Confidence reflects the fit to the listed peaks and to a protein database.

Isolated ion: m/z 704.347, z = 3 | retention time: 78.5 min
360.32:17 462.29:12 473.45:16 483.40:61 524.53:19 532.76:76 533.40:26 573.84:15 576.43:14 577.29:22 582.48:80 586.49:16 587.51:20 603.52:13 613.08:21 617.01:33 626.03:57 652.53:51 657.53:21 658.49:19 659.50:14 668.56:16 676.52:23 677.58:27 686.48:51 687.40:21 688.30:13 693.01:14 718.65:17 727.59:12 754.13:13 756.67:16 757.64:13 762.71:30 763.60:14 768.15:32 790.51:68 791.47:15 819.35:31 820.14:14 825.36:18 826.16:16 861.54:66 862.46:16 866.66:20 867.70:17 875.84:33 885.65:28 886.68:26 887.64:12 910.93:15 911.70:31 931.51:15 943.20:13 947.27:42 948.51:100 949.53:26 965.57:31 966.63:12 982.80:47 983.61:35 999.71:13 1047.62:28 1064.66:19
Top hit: M(ox)NKYELAVVVSANVDDEAK
Certainty: 0.99
Other candidates: none
Modified residues: oxidation on M1
Chemical formula: C90H147N23O33S
Monoisotopic mass: 2110.0252 Da
Bond coverage: 10 of 18
Species: Butyrivibrio fibrisolvens
Neutral mass: 2110.019 Da
Annotated peaks:
360.32 17 ?
462.29 12 y4
473.45 16 ?
483.40 61 b8++
524.53 19 ?
532.76 76 b9++
533.40 26 ?
573.84 15 y11++
576.43 14 ?
577.29 22 y5
582.48 80 b10++
586.49 16 ?
587.51 20 ?
603.52 13 ?
613.08 21 ?
617.01 33 ?
626.03 57 b11++
652.53 51 ?
657.53 21 ?
658.49 19 ?
659.50 14 ?
668.56 16 ?
676.52 23 y6
677.58 27 ?
686.48 51 ?
687.40 21 ?
688.30 13 ?
693.01 14 ?
718.65 17 b13++
727.59 12 ?
754.13 13 ?
756.67 16 ?
757.64 13 ?
762.71 30 ?
763.60 14 ?
768.15 32 b14++
790.51 68 y7
791.47 15 y7 iso1
819.35 31 ?
820.14 14 ?
825.36 18 ?
826.16 16 ?
861.54 66 y8
862.46 16 y8 iso1
866.66 20 b7
867.70 17 ?
875.84 33 ?
885.65 28 ?
886.68 26 ?
887.64 12 ?
910.93 15 ?
911.70 31 ?
931.51 15 y9-NH3
943.20 13 ?
947.27 42 ?
948.51 100 y9
949.53 26 y9 iso1
965.57 31 b8
966.63 12 b8 iso1
982.80 47 y18++
983.61 35 ?
999.71 13 ?
1047.62 28 y10
1064.66 19 b9

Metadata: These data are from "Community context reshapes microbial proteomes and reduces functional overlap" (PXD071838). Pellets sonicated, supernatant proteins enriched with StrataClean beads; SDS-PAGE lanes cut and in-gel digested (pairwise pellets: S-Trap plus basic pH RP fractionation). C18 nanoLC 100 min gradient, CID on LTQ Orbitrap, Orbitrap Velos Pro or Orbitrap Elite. Digestion: trypsin. Ions fragmented via CID. Fragments were measured at unit resolution, so match them within 0.5 m/z.